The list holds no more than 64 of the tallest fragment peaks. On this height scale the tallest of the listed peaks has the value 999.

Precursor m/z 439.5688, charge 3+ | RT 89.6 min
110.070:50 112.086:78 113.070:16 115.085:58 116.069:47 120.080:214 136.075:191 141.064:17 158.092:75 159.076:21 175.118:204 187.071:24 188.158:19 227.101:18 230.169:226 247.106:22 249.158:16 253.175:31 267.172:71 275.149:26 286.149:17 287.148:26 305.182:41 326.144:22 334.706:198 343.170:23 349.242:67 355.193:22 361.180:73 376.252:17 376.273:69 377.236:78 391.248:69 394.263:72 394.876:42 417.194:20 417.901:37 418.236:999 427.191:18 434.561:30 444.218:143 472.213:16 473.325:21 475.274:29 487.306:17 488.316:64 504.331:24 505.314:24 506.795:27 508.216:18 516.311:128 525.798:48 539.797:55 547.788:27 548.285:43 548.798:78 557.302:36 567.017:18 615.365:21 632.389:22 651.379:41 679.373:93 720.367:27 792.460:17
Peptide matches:
* (tmt)-FRYLM(ox)GER (firm)
Mass error: -4.9 ppm | Measured neutral mass: 1315.685 Da | Residues whose order the peaks leave open: Y3-L4, G6-E7
Assignments: 418.236: prec-CH4SO(3+); 230.169: intact tag; 120.080: immonium F; 175.118: y1; 136.075: immonium Y; 444.218: y4-CH4SO; 516.311: b2-NH3; 679.373: b3-NH3; 377.236: b1; 112.086: immonium R-NH3; 158.092: y1-NH3; 361.180: y3; 267.172: b2(2+); 349.242: a1; 557.302: y5-CH4SO; 720.367: y6-CH4SO; 343.170: y3-H2O; 508.216: y4; 286.149: y2-H2O; 792.460: b4-NH3

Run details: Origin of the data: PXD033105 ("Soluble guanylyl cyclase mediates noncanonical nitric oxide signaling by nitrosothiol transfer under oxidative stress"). Species in the dataset: Mus musculus and Rattus norvegicus. The peptides come from proteins digested with trypsin. Instrument: Q Exactive HF.